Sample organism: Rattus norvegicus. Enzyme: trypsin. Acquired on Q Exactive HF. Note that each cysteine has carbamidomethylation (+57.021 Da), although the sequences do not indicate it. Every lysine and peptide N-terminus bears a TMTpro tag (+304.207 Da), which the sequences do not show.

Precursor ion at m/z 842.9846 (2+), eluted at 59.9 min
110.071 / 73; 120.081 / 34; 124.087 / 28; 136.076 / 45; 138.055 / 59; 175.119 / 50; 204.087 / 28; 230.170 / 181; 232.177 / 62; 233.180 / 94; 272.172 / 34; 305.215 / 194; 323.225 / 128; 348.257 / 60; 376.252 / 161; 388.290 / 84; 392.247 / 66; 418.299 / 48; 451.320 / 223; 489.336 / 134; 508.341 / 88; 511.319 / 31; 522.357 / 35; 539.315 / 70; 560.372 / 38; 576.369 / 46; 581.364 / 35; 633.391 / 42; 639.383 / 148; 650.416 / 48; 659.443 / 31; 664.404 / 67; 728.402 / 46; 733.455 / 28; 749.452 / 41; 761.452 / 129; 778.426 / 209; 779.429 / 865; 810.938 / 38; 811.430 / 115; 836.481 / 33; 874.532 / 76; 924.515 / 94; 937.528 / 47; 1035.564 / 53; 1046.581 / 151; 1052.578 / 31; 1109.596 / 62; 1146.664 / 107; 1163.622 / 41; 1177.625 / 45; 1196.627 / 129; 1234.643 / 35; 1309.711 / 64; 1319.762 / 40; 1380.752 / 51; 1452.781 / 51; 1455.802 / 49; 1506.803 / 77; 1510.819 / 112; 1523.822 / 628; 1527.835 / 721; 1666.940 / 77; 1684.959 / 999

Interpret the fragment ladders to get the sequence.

The neutral mass is 1683.955 Da for the 2+ precursor at m/z 842.9846.

y ions: C-terminus first, starting mass water plus a proton (19.018):
y1 451.320: +432.302 = K(+304.21)
y2 508.341: +57.021 = G
y3 639.383: +131.042 = M
y5 811.430: +172.047 = maybe D + G; order not shown
y6 924.515: +113.085 = L/I
y7 1052.578: +128.063 = Q
y8 1109.596: +57.018 = G
y9 1196.627: +87.031 = S
y10 1309.711: +113.084 = L/I
Remainder from the last y ion to MH+: 375.25 = A with the terminal +304.21

In the b series, reading runs from the N-terminus and begins at a proton (1.007):
b1 376.252: +375.245 = A with the terminal +304.21
b2 489.336: +113.084 = L/I
b3 576.369: +87.033 = S
b4 633.391: +57.022 = G
b5 761.452: +128.061 = Q
b6 874.532: +113.080 = L/I
b8 1046.581: +172.049 = maybe D + G; order not shown
b9 1177.625: +131.044 = M
b10 1234.643: +57.018 = G
Last b ion to MH+ minus water: 432.31 = K(+304.21)

Partial sequence: ALSGQL[172.049 Da]MGK. Mass does not tell L from I, so L stands for either.

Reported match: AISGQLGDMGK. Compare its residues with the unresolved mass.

172.049: GD, 172.048 by calculation
Total: 1683.947 Da calculated, 1683.955 Da from the precursor.

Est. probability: 0.99
What each peak is: intact tag 305.215 | a1 348.257 | b1 376.252 | y1 451.320 | b2 489.336 | y2 508.341 | b3 576.369 | b4 633.391 | y3 639.383 | a5 733.455 | b5 761.452 | y5 811.430 | b6 874.532 | y6 924.515 | b8 1046.581 | y7 1052.578 | y8 1109.596 | b9 1177.625 | y9 1196.627 | b10 1234.643 | y10 1309.711 | parent 1684.959